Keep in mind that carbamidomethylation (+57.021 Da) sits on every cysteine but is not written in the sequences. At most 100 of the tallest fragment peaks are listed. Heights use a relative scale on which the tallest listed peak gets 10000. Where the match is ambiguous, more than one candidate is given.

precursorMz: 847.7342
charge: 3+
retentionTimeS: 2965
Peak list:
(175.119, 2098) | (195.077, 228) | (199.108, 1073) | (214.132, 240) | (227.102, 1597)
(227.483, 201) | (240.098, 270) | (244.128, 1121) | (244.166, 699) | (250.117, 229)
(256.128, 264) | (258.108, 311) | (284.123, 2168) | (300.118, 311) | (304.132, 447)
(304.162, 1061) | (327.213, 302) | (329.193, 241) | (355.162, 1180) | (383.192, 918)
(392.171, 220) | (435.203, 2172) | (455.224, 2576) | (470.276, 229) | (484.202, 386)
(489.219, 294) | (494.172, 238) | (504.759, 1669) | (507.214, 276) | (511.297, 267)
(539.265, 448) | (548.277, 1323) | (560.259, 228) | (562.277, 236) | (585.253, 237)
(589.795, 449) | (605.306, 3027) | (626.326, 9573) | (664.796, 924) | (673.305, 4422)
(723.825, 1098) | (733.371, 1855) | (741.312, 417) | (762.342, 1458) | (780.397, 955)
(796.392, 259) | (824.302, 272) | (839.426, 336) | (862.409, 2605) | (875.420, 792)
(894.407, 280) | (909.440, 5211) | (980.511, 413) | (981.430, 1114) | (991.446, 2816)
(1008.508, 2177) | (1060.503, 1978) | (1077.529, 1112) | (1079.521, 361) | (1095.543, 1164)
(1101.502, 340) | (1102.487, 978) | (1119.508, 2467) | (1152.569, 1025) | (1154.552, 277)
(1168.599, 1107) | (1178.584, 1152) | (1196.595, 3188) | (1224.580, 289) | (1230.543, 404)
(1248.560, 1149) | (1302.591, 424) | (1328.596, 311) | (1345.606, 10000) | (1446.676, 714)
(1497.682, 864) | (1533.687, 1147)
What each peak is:
y1: 175.119
int TP: 199.108
b2: 214.132
int PE: 227.102
int EQ-H2O: 240.098
int EQ: 258.108
int PGE: 284.123
int PSD: 300.118
y2: 304.162
b3: 327.213
int PEQ: 355.162
int PGEV: 383.192
y3: 435.203
b9²⁺: 455.224
int PEQE: 484.202
b10²⁺: 504.759
b5: 511.297
b11-H2O²⁺: 539.265
y9²⁺: 560.259
b12-H2O²⁺: 589.795
y5: 605.306
b6: 626.326
y11-NH3²⁺: 664.796
y11²⁺: 673.305
y12²⁺: 723.825
y6: 733.371
b8: 780.397
y7: 862.409
b9: 909.440
a10: 980.511
y8: 991.446
b10: 1008.508
b11-H2O: 1077.529
b11: 1095.543
y9-H2O: 1101.502
y9-NH3: 1102.487
y9: 1119.508
a12: 1168.599
b12-H2O: 1178.584
b12: 1196.595
y10-H2O: 1230.543
y10: 1248.560
y11: 1345.606
y13: 1533.687
Putative peptide: GRLPSDPGEVSTPEQEEQGLMER
Certainty: 99%
Theoretical neutral mass: 2540.1813 Da; Matched intensity: 82%; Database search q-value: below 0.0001; Protein match: Polyketide synthase type I (MXAN_4301, Q1D4E7); Location: 714-736; Taxon: Myxococcus xanthus; Measured neutral mass: 2540.181 Da

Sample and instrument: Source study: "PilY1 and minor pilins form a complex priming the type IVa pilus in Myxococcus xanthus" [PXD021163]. Organism: Myxococcus xanthus DK 1622. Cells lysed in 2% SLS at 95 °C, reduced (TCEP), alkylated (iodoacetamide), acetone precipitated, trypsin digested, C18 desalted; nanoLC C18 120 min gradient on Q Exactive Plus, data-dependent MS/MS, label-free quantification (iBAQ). Conditions of this sample: strain: DK1622 derivative. The proteins had been digested by trypsin.